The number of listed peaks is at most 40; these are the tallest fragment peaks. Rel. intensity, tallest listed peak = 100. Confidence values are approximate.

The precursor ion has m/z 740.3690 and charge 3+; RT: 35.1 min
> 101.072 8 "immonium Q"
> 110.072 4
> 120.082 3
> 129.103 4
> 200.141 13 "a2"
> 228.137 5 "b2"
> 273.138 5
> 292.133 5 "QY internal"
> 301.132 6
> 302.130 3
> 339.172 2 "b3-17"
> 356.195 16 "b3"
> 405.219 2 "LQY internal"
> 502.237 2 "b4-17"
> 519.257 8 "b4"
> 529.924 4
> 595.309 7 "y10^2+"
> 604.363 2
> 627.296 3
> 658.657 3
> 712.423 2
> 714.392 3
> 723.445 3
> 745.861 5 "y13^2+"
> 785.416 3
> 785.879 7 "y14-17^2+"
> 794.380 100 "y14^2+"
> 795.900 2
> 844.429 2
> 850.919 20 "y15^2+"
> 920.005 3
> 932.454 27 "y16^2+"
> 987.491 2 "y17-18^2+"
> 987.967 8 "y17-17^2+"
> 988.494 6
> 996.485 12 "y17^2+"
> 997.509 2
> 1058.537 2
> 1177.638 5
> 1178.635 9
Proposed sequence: NLQYIPGEDELEAVREMGR 0.90
Mods: none | Elemental formula: C94H151N27O33S | Calculated mass: 2218.0688 Da | Backbone bonds with an ion: 6 of 18 | From protein: Flavorubredoxin (SAMN02745219_01640, A0A1M6G5M6) | Position in protein: 366-384 | Observed mass: 2218.085 Da | Specificity: one end was not made by the enzyme

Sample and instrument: Material from Desulfofundulus sp. TPOSR was analysed. The sample: strain: TPOSR (DSM 110707); genome: GCF_011393055.1; material: cells; time: mid-exponential phase. Proteolytic enzyme: trypsin. Run on Orbitrap Exploris 480, fragmented with HCD.